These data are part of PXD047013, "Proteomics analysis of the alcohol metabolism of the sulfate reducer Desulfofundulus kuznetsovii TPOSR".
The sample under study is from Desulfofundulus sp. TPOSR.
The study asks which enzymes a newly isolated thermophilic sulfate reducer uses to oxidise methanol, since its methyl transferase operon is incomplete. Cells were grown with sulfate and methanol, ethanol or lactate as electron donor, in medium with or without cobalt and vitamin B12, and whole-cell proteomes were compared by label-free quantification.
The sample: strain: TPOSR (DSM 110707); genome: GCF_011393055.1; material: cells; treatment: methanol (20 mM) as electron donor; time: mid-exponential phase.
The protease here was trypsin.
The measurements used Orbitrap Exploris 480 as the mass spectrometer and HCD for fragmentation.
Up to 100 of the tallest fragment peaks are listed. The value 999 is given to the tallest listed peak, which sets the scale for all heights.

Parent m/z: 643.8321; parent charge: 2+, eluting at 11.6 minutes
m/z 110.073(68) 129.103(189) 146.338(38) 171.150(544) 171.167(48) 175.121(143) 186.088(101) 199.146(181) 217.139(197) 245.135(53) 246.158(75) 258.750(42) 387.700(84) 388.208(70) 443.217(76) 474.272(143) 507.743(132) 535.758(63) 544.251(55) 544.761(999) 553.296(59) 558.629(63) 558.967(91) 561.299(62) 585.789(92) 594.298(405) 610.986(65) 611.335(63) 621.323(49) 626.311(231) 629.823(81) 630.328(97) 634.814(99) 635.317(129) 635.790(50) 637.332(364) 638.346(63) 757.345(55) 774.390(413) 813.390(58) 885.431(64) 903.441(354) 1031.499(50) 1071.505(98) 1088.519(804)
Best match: VVGQEHYEVAR 0.99
Formula: C56H87N17O18
Share of listed intensity explained: 76%
Cleavages seen: 9 of 10
Labelled peaks: imm H (110.073) | a2 (171.150) | y1 (175.121) | internal GQ (186.088) | b2 (199.146) | y2 (246.158) | y6++ (387.700) | y7-H2O++ (443.217) | y4 (474.272) | y8-NH3++ (507.743) | y9-H2O++ (535.758) | y9++ (544.761) | y10-NH3++ (585.789) | y10++ (594.298) | prec-H2O++ (634.814) | prec-NH3++ (635.317) | y5 (637.332) | y6 (774.390) | b7 (813.390) | y7-H2O (885.431) | y7 (903.441) | y8 (1031.499) | y9-NH3 (1071.505) | y9 (1088.519)